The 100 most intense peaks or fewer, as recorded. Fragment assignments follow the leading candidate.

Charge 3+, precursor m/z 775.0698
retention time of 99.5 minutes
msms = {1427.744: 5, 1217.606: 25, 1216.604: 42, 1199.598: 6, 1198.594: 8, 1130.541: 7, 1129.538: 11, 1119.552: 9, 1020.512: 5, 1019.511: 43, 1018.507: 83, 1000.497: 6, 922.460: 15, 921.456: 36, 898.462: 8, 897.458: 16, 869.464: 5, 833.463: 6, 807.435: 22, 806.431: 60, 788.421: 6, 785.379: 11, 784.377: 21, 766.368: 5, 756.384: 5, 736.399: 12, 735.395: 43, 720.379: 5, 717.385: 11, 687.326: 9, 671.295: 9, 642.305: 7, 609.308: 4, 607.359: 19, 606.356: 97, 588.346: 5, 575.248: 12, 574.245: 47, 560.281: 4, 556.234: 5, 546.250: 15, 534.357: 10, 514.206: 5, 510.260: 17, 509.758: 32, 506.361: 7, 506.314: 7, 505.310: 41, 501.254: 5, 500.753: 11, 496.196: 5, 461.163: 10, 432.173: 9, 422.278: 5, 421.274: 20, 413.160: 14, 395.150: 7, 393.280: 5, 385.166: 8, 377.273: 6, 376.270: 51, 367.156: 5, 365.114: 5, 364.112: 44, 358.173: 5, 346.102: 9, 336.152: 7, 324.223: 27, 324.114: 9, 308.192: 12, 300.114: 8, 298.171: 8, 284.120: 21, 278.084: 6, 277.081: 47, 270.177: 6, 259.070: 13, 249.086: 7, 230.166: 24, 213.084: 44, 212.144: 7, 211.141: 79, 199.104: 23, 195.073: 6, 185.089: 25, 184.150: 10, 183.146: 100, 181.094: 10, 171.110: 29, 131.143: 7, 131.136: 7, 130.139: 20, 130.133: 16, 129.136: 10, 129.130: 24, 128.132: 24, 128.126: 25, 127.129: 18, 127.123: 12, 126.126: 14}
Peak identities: 126.126 reporter, 127.123 reporter, 127.129 reporter, 128.126 reporter, 128.132 reporter, 129.130 reporter, 129.136 reporter, 130.133 reporter, 130.139 reporter, 131.136 reporter, 131.143 reporter, 171.110 internal PT-CO, 181.094 internal PT-H2O, 183.146 internal PI-CO, 184.150 internal PI-CO+i, 185.089 internal SP, 199.104 internal PT, 211.141 internal PI, 212.144 internal PI+i, 213.084 b2-CH4SO, 230.166 intact tag, 249.086 a2, 259.070 b2-H2O, 277.081 b2, 278.084 b2+i, 284.120 internal PDA, 298.171 internal SPI, 300.114 b3-CH4SO, 308.192 internal PIP, 324.223 internal IPI, 346.102 b3-H2O, 364.112 b3, 365.114 b3+i, 376.270 y1, 377.273 y1+i, 385.166 internal TPDA, 413.160 internal PDAE, 421.274 internal PIPI, 422.278 internal PIPI+i, 461.163 b4, 500.753 y7-H2O(2+), 501.254 y7-H2O(2+)+i, 505.310 y2, 506.314 y2+i, 509.758 y7(2+), 510.260 y7(2+)+i, 514.206 internal PDAET, 534.357 internal PIPIL, 546.250 a5, 556.234 b5-H2O, 560.281 y8(2+), 574.245 b5, 575.248 b5+i, 588.346 y3-H2O, 606.356 y3, 607.359 y3+i, 671.295 b6, 717.385 y4-H2O, 720.379 b7-CH4SO, 735.395 y4, 736.399 y4+i, 756.384 a7, 766.368 b7-H2O, 784.377 b7, 785.379 b7+i, 788.421 y5-H2O, 806.431 y5, 807.435 y5+i, 833.463 b8-CH4SO, 869.464 a8, 897.458 b8, 898.462 b8+i, 921.456 y6, 922.460 y6+i, 1000.497 y7-H2O, 1018.507 y7, 1019.511 y7+i, 1020.512 y7+2i, 1119.552 y8, 1198.594 y9-H2O, 1199.598 y9-H2O+i, 1216.604 y9, 1217.606 y9+i
Putative peptide: M(ox)ESPIPILPLPTPDAETEK(tmt), 99%
Mass error: -15.3 ppm | Share of listed intensity explained: 94% | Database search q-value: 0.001 | Precursor neutral mass: 2322.188 Da | Residues the ladder does not order: M1-E2, P9-L10

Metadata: Sample source (organism): Mus musculus. Sample details: run type: fraction series; material: striatum; mixed conditions: vehicle + L-dopa and sitagliptin + L-dopa; fraction: fraction 11. Protein cleavage by trypsin. Recorded with HCD fragmentation (instrument: Orbitrap Exploris 240).